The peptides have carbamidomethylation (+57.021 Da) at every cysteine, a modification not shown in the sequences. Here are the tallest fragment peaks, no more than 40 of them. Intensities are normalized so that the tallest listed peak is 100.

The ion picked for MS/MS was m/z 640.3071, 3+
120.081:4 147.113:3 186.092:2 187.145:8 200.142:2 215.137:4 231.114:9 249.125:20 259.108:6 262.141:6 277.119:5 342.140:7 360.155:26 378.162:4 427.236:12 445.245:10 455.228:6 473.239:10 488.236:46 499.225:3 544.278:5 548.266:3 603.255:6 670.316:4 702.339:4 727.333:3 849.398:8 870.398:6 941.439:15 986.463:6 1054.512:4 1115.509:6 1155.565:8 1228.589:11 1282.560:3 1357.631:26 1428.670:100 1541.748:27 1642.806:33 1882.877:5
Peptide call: EFTLAEIEHFVDPEDK
Chance of being right: 99%
Competing matches: none close
Formula: C87H127N19O30; Calculated mass: 1917.8996 Da; Matched intensity: 77%; Bond coverage: 13 of 15; Precursor neutral mass: 1917.899 Da; Stretches of unproven order: E1-F2, P13-E14
Peak identities:
ion	m/z
y1	147.113
y2	262.141
y4	488.236
y5	603.255
y6	702.339
y7	849.398
y8	986.463
y9	1115.509
y10	1228.589
y11	1357.631
y12	1428.670
y13	1541.748
y14	1642.806
b2	277.119
b3	378.162
y11-18^2+	670.316
b2-18	259.108
b3-18	360.155
b4-18	473.239
b5-18	544.278
a2	249.125
immonium F	120.081

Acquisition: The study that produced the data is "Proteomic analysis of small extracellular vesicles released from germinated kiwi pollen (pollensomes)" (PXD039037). Organism: Actinidia chinensis. Experimental condition: material: extracellular vesicles from pollen; treatment: germinated pollen; medium: germination medium (10% sucrose, boric acid, calcium nitrate). Protease for the digest: trypsin. Acquisition was done on TripleTOF 6600.